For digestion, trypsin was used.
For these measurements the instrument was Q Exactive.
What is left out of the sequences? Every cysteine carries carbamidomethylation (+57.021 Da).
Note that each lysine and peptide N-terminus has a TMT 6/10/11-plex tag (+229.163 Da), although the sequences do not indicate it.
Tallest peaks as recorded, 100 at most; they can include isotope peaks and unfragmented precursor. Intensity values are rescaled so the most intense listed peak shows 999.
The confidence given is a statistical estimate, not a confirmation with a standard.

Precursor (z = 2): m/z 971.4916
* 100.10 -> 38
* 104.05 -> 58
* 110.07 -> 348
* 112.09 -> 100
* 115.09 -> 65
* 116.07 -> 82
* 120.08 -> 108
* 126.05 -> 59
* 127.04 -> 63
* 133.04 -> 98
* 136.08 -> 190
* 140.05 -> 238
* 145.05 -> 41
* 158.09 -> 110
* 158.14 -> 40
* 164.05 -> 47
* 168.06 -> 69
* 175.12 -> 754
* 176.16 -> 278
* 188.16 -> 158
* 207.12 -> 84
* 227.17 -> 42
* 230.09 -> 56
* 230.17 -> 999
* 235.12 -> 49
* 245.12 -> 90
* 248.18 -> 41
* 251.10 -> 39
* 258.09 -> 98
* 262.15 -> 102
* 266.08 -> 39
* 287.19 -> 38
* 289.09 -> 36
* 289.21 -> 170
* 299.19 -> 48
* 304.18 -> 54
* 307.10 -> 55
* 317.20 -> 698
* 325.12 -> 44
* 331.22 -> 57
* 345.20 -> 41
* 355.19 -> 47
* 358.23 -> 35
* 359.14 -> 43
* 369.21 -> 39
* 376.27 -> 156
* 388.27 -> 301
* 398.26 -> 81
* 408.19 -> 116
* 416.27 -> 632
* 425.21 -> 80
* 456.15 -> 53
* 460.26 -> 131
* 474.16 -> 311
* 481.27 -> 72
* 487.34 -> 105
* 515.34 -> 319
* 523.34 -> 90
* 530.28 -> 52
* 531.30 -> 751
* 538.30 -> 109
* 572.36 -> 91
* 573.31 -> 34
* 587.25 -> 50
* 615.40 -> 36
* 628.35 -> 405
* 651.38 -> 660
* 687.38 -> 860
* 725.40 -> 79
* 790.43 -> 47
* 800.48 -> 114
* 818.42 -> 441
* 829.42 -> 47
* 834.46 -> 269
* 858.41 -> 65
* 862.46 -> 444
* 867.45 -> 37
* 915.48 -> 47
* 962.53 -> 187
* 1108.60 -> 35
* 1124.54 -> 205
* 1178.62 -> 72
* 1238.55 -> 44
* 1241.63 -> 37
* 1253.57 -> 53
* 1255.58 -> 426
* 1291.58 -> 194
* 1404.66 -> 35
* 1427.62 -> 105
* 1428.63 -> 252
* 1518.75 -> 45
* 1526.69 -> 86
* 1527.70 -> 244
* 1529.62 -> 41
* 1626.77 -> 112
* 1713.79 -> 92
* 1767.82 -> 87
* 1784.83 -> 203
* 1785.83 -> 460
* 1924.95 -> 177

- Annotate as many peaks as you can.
  104.05: immonium M
112.09: immonium R-NH3
133.04: immonium C(cam)
136.08: immonium Y
158.09: y(1)-NH3
175.12: y(1)
227.17: internal-IL
230.09: internal-PC-CO
230.17: tag ion
245.12: y(2)-NH3
251.10: internal-YS
258.09: internal-PC
262.15: y(2)
289.21: a(1)
317.20: b(1)
359.14: internal-PCT
388.27: a(2)
398.26: b(2)-H2O
408.19: y(3)-NH3
416.27: b(2)
425.21: y(3)
474.16: internal-PCTD
487.34: a(3)
515.34: b(3)
538.30: y(4)
572.36: b(4)
587.25: internal-PCTDI
651.38: y(5)
687.38: b(5)
790.43: a(6)
818.42: b(6)
867.45: y(7)
915.48: b(7)
1124.54: y(9)
1238.55: y(10)-NH3
1255.58: y(10)
1291.58: b(10)
1404.66: b(11)
1427.62: y(12)
1526.69: y(13)

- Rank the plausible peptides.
  1) SVVGDMPCTDILYSR - 90%

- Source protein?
  Phenazine biosynthesis-like domain-containing protein (NEMVEDRAFT_v1g234942, A7S540), residues 150 to 164.

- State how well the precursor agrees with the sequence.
  Theoretical m/z = 971.4842, thus error = +7.6 ppm.

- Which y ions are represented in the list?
  y1, y2, y3, y4, y5, y7, y9, y10, y12 and y13.

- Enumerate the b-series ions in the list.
  b1, b2, b3, b4, b5, b6, b7, b10 and b11.